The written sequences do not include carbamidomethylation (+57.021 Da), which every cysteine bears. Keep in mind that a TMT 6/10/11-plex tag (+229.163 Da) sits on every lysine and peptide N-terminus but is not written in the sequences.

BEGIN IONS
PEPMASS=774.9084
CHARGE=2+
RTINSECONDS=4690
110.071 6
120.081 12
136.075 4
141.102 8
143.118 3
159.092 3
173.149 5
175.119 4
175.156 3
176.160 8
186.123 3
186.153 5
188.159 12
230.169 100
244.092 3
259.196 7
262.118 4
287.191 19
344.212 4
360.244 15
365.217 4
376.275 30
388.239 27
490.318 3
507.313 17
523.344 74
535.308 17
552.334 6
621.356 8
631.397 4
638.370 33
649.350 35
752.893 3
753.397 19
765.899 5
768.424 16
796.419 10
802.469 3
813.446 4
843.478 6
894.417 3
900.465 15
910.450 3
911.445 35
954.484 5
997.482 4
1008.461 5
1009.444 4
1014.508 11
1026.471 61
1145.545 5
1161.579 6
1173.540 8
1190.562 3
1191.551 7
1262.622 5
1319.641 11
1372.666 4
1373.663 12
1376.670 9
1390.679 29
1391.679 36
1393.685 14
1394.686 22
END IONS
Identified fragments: y1+ at 376.275, y2+ at 523.344, y3+ at 638.370, y4+ at 753.397, y5+ at 900.465, y6+ at 1014.508, y7+ at 1161.579, y8+ at 1262.622, b1+ at 287.191, b2+ at 388.239, b3+ at 535.308, b4+ at 649.350, b5+ at 796.419, b6+ at 911.445, b7+ at 1026.471, b8+ at 1173.540, y6-NH3+ at 997.482, b6-NH3+ at 894.417, b7-H2O+ at 1008.461, b7-NH3+ at 1009.444, a1+ at 259.196, a2+ at 360.244, a3+ at 507.313, a4+ at 621.356, a5+ at 768.424, a8+ at 1145.545, precursor-H2O++ at 765.899, int(FN) at 262.118, immonium F at 120.081, intact tag at 230.169
Match: GTFNFDDFK
Confidence in the match: 0.99
Modifications: only the fixed ones | Elemental formula: C67[13C]8H107N13[15N]2O20 | Theoretical neutral mass: 1547.8026 Da | Precursor error: -0.2 ppm | Backbone bonds with an ion: 8 of 8 | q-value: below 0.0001 | Protein's organism: Drosophila melanogaster | Precursor neutral mass: 1547.802 Da | Stretches of unproven order: none

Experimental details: The sample was obtained from Drosophila melanogaster. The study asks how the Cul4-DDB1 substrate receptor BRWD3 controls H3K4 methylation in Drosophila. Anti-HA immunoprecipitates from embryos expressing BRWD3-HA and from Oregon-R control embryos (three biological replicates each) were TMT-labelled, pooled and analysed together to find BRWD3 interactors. The sample: material: embryos; time: 18-24 h after egg laying; extract: anti-HA immunoprecipitation; mixed conditions: BRWD3-HA IP and Oregon-R control IP, 3 replicates each. Enzymatic digestion was performed using trypsin. Spectra were acquired by HCD fragmentation; the instrument was Orbitrap Fusion.